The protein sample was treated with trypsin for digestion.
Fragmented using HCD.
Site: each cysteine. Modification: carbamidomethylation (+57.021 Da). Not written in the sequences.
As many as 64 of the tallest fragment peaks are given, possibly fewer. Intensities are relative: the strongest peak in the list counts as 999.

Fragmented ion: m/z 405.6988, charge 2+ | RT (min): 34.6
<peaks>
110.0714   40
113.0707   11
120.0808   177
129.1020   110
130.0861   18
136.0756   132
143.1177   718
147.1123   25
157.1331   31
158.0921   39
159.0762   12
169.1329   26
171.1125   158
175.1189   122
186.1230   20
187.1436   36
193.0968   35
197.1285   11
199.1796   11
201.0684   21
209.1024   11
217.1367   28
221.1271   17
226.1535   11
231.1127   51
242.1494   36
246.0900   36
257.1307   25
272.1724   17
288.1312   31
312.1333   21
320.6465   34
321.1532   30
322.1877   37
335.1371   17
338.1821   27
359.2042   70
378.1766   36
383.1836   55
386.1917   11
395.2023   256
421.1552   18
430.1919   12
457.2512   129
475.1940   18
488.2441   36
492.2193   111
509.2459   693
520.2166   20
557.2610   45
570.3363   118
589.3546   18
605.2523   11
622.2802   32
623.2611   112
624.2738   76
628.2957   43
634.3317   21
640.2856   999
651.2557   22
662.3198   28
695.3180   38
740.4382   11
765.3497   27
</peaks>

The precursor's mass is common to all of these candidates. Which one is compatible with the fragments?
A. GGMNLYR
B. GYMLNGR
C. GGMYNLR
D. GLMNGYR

GLMNGYR, option D. How many b and y ions match? 3 for A, 1 for B, 2 for C and 7 for D.

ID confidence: very strong
Fragment assignments: Imm-Y at 136.08, a2 at 143.12, y1-NH3 at 158.09, b2 at 171.11, y1 at 175.12, MN internal at 246.09, y5-NH3^2 at 312.13, y5^2 at 320.65, y2-NH3 at 321.15, NGY internal at 335.14, y2 at 338.18, y3-NH3 at 378.18, y3 at 395.20, y4-NH3 at 492.22, y4 at 509.25, y5-NH3 at 623.26, y5 at 640.29